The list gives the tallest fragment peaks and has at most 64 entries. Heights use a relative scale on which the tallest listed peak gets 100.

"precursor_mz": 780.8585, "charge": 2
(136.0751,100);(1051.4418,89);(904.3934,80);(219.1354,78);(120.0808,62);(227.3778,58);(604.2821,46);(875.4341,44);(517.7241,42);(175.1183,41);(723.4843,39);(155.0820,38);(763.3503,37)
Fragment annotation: y2 +TV (219.1354); b5 (604.2821); b8 +ADN (904.3934); b9 +F (1051.4418); b9-NH3^2+ (517.7241); immonium F (120.0808); immonium Y (136.0751)
Top hit: [Gln->pyro-Glu]-QNHLQADNFYQTV
Confidence: 90%
Monoisotopic mass: 1559.7005 Da; Precursor error: +1.3 ppm; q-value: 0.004; Protein's organism: Homo sapiens; Neutral mass: 1559.702 Da

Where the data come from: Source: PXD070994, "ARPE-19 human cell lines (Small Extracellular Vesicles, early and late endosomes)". The sample analysed here came from Homo sapiens. Protein cleavage by trypsin. Note that the instrument was Q Exactive HF.